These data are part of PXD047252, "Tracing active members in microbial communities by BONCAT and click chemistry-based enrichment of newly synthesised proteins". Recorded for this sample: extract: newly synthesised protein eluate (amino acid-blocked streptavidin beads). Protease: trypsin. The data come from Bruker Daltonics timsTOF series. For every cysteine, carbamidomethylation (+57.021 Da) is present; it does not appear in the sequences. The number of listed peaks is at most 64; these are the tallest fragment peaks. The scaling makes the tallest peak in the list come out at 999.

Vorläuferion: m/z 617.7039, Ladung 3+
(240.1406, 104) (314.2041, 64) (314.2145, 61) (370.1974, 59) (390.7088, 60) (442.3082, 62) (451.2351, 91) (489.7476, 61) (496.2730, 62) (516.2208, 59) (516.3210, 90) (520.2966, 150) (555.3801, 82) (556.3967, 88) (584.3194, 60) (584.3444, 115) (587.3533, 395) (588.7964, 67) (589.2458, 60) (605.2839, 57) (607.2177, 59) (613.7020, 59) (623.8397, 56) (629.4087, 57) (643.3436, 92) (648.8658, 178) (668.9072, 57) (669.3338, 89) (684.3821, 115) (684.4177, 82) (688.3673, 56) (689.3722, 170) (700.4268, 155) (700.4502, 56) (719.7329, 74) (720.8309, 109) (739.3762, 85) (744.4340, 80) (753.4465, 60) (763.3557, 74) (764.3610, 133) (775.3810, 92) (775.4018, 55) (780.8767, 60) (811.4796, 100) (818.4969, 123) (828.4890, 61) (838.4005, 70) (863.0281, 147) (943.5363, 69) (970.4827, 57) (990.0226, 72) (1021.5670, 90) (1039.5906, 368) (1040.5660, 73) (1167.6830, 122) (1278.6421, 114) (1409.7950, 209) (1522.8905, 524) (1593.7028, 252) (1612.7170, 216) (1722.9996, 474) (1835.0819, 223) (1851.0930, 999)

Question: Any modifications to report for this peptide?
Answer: No, nothing to report.

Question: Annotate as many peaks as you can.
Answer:
mz,ion
314.2041,int SIL
442.3082,b4
516.3210,y4
520.2966,y9^2
555.3801,b5
584.3444,y10^2
587.3533,y5
648.8658,y11^2
684.4177,b6
700.4268,y6
753.4465,y13-NH3^2
811.4796,y7-NH3
818.4969,y14^2
828.4890,y7
1021.5670,y9-H2O
1039.5906,y9
1167.6830,y10
1409.7950,y12
1522.8905,y13
1722.9996,y15
1851.0930,parent

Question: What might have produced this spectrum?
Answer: KSILIEKPNQLAIVER
Estimated probability: 99%

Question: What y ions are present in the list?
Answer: y4, y5, y6, y7, y9, y10, y11, y12, y13, y14 and y15.

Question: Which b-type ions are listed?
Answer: b4, b5 and b6.